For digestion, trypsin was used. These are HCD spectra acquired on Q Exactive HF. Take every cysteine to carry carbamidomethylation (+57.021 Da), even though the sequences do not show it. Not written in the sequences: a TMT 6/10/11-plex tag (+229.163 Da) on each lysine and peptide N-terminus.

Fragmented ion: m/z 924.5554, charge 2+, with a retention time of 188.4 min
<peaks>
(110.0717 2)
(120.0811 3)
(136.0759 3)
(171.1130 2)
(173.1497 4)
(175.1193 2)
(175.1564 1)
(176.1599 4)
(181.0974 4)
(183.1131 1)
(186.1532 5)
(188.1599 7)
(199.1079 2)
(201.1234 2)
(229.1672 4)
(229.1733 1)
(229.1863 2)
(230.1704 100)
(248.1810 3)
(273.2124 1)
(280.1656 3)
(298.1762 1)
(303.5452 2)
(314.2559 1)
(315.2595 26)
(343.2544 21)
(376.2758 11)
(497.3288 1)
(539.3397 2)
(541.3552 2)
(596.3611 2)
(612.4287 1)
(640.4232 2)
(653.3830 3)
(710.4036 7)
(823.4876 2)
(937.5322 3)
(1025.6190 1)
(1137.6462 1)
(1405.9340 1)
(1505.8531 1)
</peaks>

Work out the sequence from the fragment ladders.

The neutral mass of the precursor (m/z 924.5554, 2+) is 1847.096 Da.

y series (read from the C-terminus; start 19.018, water plus a proton):
y1 376.2758: +357.2580 = K(+229.16)
y2 539.3397: +163.0639 = Y
y3 596.3611: +57.0214 = G
y4 653.3830: +57.0219 = G
y5 710.4036: +57.0206 = G
y6 823.4876: +113.0840 = L/I
y7 937.5322: +114.0446 = N
y9 1137.6462: +200.1140 = possibly L/I + S, or T + V
y(n) 1505.8531: +368.2069 = an unresolved gap
Taking the last y ion from MH+ leaves 342.25 = L/I with the terminal +229.16

b-ion ladder, read starting at the N-terminus, from a single proton (1.007):
b1 343.2544: +342.2471 = L/I with the terminal +229.16
b3 541.3552: +198.1008 = possibly P + T
b4 640.4232: +99.0680 = V
b(n) 1025.6190: +385.1958 = an unresolved gap

Across the two ladders, b 640.4232 to the complement of y 1137.6462: 71.04 = A

From these steps alone: L[198.1008]VA[200.1140]NLGGGYK. I and L are not distinguished.

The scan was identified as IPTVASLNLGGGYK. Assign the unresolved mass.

198.1008 Da is PT, whose residues add up to 198.100.
200.1140 Da is SL, whose residues add up to 200.116.
Total: 1847.092 Da calculated, 1847.096 Da from the precursor.

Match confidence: secure
Peak identities: y1 +K (376.2758); y2 +Y (539.3397); y3 +G (596.3611); y4 +G (653.3830); y5 +G (710.4036); y6 +L (823.4876); y7 +N (937.5322); y9 +SL (1137.6462); y13 (1505.8531); b1 +I (343.2544); b3 +PT (541.3552); b4 +V (640.4232); b8 (1025.6190); a1 (315.2595); a4 (612.4287); internal-PTV-H2O (280.1656); internal-PTV (298.1762); imm. Y (136.0759); cleaved tag (230.1704)